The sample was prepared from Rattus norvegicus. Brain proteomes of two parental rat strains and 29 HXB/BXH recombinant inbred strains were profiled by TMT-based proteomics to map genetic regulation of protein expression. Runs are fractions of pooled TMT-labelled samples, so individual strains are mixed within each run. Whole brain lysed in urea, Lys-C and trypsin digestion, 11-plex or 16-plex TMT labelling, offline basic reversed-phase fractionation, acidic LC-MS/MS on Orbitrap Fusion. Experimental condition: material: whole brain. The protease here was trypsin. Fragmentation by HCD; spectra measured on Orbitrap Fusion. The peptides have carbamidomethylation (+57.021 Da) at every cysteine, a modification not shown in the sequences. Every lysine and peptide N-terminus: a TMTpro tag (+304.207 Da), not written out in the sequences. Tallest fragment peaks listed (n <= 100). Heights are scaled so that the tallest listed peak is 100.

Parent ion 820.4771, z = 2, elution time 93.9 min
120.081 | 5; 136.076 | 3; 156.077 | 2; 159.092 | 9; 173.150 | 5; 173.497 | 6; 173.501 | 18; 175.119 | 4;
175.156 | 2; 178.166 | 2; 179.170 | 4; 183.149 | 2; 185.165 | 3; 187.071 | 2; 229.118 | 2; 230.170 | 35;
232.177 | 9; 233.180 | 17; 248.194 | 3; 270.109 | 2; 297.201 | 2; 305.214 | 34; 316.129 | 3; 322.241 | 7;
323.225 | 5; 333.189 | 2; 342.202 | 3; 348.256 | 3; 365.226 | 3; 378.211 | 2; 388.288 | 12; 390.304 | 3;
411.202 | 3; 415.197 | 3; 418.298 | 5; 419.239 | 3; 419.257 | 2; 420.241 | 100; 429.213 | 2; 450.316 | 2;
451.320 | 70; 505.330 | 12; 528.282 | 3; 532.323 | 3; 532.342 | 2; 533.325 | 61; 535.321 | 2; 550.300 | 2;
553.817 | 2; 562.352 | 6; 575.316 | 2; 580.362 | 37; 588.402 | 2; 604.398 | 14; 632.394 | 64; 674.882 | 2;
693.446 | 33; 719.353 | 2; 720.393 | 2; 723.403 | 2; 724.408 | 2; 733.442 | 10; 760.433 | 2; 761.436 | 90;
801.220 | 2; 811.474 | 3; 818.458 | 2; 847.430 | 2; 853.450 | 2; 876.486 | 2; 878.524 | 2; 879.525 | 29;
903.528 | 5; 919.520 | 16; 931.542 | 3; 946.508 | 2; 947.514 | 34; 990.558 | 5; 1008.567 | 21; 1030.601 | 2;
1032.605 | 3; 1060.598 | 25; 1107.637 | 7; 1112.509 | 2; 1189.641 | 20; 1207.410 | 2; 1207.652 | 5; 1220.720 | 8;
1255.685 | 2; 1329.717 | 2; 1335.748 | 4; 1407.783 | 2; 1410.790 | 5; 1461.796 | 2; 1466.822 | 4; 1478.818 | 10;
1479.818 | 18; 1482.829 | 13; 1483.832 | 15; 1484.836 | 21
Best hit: DLVEWLEK (99%)
Molecular formula: C64[13C]14H124N12[15N]4O21
Theoretical neutral mass: 1638.9478 Da
Error: -5.0 ppm
Explained intensity: 69%
Bonds covered: 7 of 7
Protein: Acetyl-CoA carboxylase 1 (Acaca, P11497)
Protein positions: 2268-2275
Taxon: Rattus norvegicus
Observed mass: 1638.940 Da
Order not fixed by the main ion series: none
Assigned peaks: 159.092 [immonium W], 229.118 [internal-VE], 305.214 [intact tag], 316.129 [internal-EW], 342.202 [internal-LVE], 411.202 [internal-EWL-H2O], 415.197 [internal-VEW], 420.241 [b1], 429.213 [internal-EWL], 451.320 [y1], 505.330 [a2], 528.282 [internal-LVEW], 533.325 [b2], 562.352 [y2-H2O], 580.362 [y2], 604.398 [a3], 632.394 [b3], 693.446 [y3], 733.442 [a4], 761.436 [b4], 811.474 [prec-H2O++], 879.525 [y4], 919.520 [a5], 947.514 [b5], 990.558 [y5-H2O], 1008.567 [y5], 1032.605 [a6], 1060.598 [b6], 1107.637 [y6], 1189.641 [b7], 1220.720 [y7]